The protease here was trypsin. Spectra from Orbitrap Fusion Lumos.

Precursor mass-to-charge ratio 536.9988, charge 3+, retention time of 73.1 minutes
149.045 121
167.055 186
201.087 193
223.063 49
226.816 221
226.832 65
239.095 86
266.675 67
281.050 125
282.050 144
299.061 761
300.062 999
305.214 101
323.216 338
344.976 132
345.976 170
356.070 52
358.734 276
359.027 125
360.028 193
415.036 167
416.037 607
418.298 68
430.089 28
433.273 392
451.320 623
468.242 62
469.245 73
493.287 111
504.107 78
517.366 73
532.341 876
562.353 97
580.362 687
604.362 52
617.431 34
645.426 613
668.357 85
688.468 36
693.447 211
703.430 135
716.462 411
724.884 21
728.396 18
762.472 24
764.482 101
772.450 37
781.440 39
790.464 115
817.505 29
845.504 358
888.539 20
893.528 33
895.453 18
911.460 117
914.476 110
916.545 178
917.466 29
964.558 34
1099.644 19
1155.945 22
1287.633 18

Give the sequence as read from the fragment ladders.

The precursor sits at m/z 536.9988 with charge 3+, so the neutral mass is 1607.975 Da.

y ions, from the C-terminus, starting at water plus a proton (19.018):
y1 451.320: +432.302 = K(+304.21)
y2 580.362: +129.042 = E
y3 693.447: +113.085 = L/I
y4 764.482: +71.035 = A
y5 893.528: +129.046 = E
y6 964.558: +71.030 = A
Final y -> MH+: 644.42 = a stretch of undetermined residues

The b ladder begins at 1.007 (a proton) and is read from the N-terminus:
b1 433.273: +432.266 = Q with the terminal +304.21
b2 532.341: +99.068 = V
b3 645.426: +113.085 = L/I
b4 716.462: +71.036 = A
b5 845.504: +129.042 = E
b6 916.545: +71.041 = A
What is left from the last b ion to MH+ less water: 674.43 = a stretch of undetermined residues

(tmtpro)-QVLAEALEK(tmtpro) is the matched peptide, and its calculated mass is 1607.974 Da. The masses do not tell L from I, so that choice is not read from the ladders.

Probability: 99%
Matched peaks: {"internal AE": 201.087, "whole tag": 305.214, "b1": 433.273, "y1": 451.320, "b2": 532.341, "y2-H2O": 562.353, "y2": 580.362, "a3": 617.431, "b3": 645.426, "a4": 688.468, "y3": 693.447, "b4": 716.462, "y4": 764.482, "a5": 817.505, "b5": 845.504, "y5": 893.528, "b6": 916.545, "y6": 964.558}